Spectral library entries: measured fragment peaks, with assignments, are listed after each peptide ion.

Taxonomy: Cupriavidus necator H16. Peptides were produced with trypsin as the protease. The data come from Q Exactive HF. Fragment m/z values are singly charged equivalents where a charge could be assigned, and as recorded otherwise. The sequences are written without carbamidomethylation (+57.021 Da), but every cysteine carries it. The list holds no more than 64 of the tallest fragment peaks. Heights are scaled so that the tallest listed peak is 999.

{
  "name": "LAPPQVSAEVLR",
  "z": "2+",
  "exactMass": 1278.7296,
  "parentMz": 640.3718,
  "mz": [101.072, 102.056, 110.072, 112.087, 115.087, 120.081, 126.055, 129.103, 134.636, 136.076, 141.103, 143.118, 147.113, 157.133, 158.093, 159.076, 167.118, 169.097, 175.119, 182.250, 183.113, 185.129, 186.123, 195.093, 195.112, 197.130, 198.125, 200.105, 200.140, 210.477, 210.501, 215.141, 226.119, 226.142, 228.135, 235.109, 261.156, 271.177, 297.156, 300.138, 313.187, 323.172, 325.188, 369.777, 371.213, 387.273, 394.244, 399.206, 422.240, 428.198, 437.013, 470.241, 499.784, 513.284, 516.318, 541.289, 568.609, 587.347, 612.354, 674.382, 773.451, 901.513, 998.564, 1095.618],
  "rel": [157, 53, 88, 59, 296, 344, 239, 192, 50, 135, 170, 55, 69, 228, 103, 54, 112, 399, 493, 45, 96, 234, 103, 48, 222, 58, 158, 66, 124, 162, 118, 59, 920, 68, 102, 49, 68, 76, 58, 214, 48, 229, 183, 45, 60, 156, 95, 117, 149, 89, 47, 54, 100, 49, 72, 67, 47, 118, 57, 654, 783, 540, 999, 553],
  "annotation": ["imm(Q)", "imm(E)", "", "imm(R-NH3)", "", "", "", "", "", "", "AP-CO internal", "", "", "a2", "y1-NH3", "SA internal", "b2-H2O", "AP internal", "y1", "", "", "b2", "", "", "PP internal", "", "PQ-CO internal", "", "QV-CO internal", "", "", "", "PQ internal", "", "QV internal", "", "", "y2-NH3", "", "", "", "PPQ internal", "PQV internal", "", "", "y3", "", "", "PPQV internal", "", "", "", "y9²⁺", "", "y4", "", "", "y5", "", "y6", "y7", "y8", "y9", "y10"]
}
Chance of being right: 99%

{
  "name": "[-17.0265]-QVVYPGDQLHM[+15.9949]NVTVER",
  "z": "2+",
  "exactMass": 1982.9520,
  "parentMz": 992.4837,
  "mz": [110.072, 119.049, 136.076, 175.119, 183.113, 210.443, 235.145, 269.124, 270.108, 282.182, 287.136, 304.162, 310.176, 331.197, 370.171, 398.167, 403.230, 433.172, 445.244, 473.242, 483.257, 487.254, 504.278, 511.250, 561.231, 603.343, 648.308, 717.386, 731.352, 756.363, 800.426, 864.425, 937.487, 960.486, 983.474, 1001.481, 1050.573, 1114.568, 1120.552, 1161.609, 1178.624, 1242.628, 1350.672, 1414.663, 1447.727, 1511.738],
  "rel": [39, 45, 999, 127, 11, 28, 25, 11, 107, 50, 55, 59, 139, 11, 15, 131, 24, 14, 16, 37, 20, 11, 82, 48, 16, 19, 25, 59, 11, 28, 91, 53, 118, 14, 10, 62, 33, 12, 13, 12, 24, 20, 40, 19, 262, 83],
  "annotation": ["imm(H)", "", "imm(Y)", "y1", "a2", "", "", "", "PGD internal", "a3", "y2-NH3", "y2", "b3", "", "", "PGDQ internal", "y3", "YPGD internal", "a4", "b4", "", "y4-NH3", "y4", "PGDQL internal", "", "y5", "PGDQLH internal", "y6", "", "y13²⁺", "y7-CH4SO", "y7", "y8-CH4SO", "prec-CH4SO²⁺", "b9", "y8", "y9-CH4SO", "y9", "b10", "", "y10-CH4SO", "y10", "y12-CH4SO", "y12", "y13-CH4SO", "y13"]
}
Chance of being right: 99%